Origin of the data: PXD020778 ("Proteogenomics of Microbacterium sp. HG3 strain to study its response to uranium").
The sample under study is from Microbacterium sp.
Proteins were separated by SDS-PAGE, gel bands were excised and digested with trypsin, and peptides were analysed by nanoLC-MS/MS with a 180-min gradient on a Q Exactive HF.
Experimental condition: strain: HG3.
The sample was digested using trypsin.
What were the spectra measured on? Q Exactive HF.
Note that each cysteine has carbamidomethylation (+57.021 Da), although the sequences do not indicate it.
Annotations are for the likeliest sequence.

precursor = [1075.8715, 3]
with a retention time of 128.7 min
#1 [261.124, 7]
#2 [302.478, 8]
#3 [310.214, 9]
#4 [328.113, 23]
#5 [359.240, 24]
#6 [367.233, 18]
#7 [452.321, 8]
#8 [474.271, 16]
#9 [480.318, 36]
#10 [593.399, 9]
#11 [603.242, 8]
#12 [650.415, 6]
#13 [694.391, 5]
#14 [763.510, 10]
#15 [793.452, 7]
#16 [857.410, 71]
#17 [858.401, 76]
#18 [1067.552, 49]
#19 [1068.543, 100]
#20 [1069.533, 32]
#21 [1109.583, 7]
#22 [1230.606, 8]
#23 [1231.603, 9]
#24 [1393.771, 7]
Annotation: 359.240 is y3 +AIR, 474.271 is y4 +D, 857.410 is y8, 1067.552 is y10 +PI, 1230.606 is y11 +Y, 480.318 is b5, 593.399 is b6 +I, 650.415 is b7 +G, 763.510 is b8 +I, 1393.771 is b14, 452.321 is a5, 261.124 is internal-YP, 310.214 is internal-IPV, 328.113 is internal-DPD, 367.233 is internal-GIPV, 603.242 is internal-PDDFQ, 1231.603 is y11 M+1
Rank 1: LGIPVIGILDTN[Deamidated]ADPDDFQYPIPGNDDAIR
Confidence: speculative
Alternatives: LGIPVIGILDTNADPDDFQ[Deamidated]YPIPGNDDAIR (speculative); LGIPVIGILDTNADPDDFQYPIPGN[Deamidated]DDAIR (speculative)
The peaks do not settle the modification site.